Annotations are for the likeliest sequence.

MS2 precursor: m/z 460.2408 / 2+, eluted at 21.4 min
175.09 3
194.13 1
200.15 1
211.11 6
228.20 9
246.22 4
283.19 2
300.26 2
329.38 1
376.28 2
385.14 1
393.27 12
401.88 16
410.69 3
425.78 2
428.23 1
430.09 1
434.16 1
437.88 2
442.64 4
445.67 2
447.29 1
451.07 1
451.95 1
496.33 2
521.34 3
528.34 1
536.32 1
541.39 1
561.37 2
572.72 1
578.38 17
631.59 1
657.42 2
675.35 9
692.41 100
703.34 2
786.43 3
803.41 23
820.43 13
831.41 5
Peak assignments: 692.41 -> y6 | 803.41 -> y7-NH3 | 578.38 -> y5 | 820.43 -> y7 | 393.27 -> y3 | 675.35 -> y6-NH3 | 228.20 -> b2 | 211.11 -> b2-NH3 | 246.22 -> y2 | 410.69 -> y7^2+ | 521.34 -> y4 | 175.09 -> y1 | 561.37 -> y5-NH3
Sequences that fit:
#1 VQNGQFAR, 0.99
Mass error: -0.1 ppm
Cleavages seen: 7 of 7
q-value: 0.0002

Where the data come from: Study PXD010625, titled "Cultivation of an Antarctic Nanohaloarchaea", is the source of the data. Sample conditions: run type: fraction series; organism: Candidatus Nanohaloarchaeum antarcticus with Halorubrum lacusprofundi (enrichment co-culture); material: cells (whole cell protein extract); extract: SDS-PAGE gel slice, in-gel trypsin digest; fraction: gel slice 52-95 kDa. Digestion of the proteins employed trypsin. Instrument | Orbitrap Fusion Lumos. Fragment masses are of low resolution, good to about 0.5 m/z.